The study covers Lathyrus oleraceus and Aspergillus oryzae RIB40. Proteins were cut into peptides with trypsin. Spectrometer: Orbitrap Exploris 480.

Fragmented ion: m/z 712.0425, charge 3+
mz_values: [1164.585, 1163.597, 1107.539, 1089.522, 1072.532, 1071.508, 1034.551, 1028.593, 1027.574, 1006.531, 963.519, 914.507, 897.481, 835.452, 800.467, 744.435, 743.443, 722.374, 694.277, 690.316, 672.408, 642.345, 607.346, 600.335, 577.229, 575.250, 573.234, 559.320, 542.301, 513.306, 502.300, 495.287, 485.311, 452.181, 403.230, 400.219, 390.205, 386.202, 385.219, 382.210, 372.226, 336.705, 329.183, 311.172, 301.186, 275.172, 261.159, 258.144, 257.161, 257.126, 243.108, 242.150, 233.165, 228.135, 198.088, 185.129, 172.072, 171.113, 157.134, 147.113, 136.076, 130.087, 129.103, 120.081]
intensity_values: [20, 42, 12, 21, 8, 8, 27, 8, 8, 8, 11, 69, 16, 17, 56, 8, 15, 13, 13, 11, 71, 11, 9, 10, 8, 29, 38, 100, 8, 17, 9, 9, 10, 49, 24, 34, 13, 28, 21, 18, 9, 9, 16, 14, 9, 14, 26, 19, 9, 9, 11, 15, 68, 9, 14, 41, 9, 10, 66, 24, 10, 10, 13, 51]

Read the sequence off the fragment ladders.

Since the precursor at m/z 712.0425 has charge 3+, its neutral mass is 2133.106 Da.

From the C-terminus, the y series, with water plus one proton (19.018) as its origin:
y1 147.113: +128.095 = K
y2 275.172: +128.059 = Q
y3 403.230: +128.058 = Q
y4 502.300: +99.070 = V
y5 559.320: +57.020 = G
y6 672.408: +113.088 = L/I
y7 743.443: +71.035 = A
y8 800.467: +57.024 = G
y9 914.507: +114.040 = N
Whole peptide (MH+) minus the last y ion: 1219.61 = a gap that this step does not resolve

b series (read from the N-terminus; start 1.007, a proton):
b2 185.129: +184.122 = a gap that may be A + L/I (this step gives no order)
b3 242.150: +57.021 = G
b4 329.183: +87.033 = S
b5 400.219: +71.036 = A
b6 513.306: +113.087 = L/I
b7 600.335: +87.029 = S
b? 1107.539: +507.204 = a gap that this step does not resolve

Given the precursor mass, the b ion at 1107.539 and the y ion at 914.507 break bonds that are 113.07 apart: L/I

That gives [gap 184.122]GSALS[gap 507.204]LNGALGVQQK; these steps do not settle the rest. Mass does not tell L from I, so L stands for either.

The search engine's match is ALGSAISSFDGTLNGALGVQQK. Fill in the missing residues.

- AL: calculated 184.121, observed 184.122
- SFDGT: calculated 507.197, observed 507.204
Peptide mass: 2133.107 Da (calculated).

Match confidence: confident, 99%
Peak annotations: 559.320 y5 | 672.408 y6 | 914.507 y9 | 157.134 a2 | 800.467 y8 | 120.081 immonium F | 185.129 b2 | 400.219 b5 | 386.202 y3-NH3 | 147.113 y1 | 403.230 y3 | 1089.522 b12-H2O | 385.219 y3-H2O | 258.144 y2-NH3 | 382.210 b5-H2O | 513.306 b6 | 329.183 b4 | 897.481 y9-NH3 | 743.443 y7 | 242.150 b3 | 311.172 b4-H2O | 275.172 y2 | 129.103 y1-H2O | 1107.539 b12 | 243.108 NGA internal | 600.335 b7 | 171.113 LG internal | 485.311 a6 | 130.087 y1-NH3 | 228.135 LN internal | 495.287 b6-H2O | 372.226 y7^2+ | 502.300 y4 | 257.126 QQ internal | 301.186 a4 | 172.072 NG internal | 257.161 y2-H2O | 336.705 y6^2+ | 542.301 y5-NH3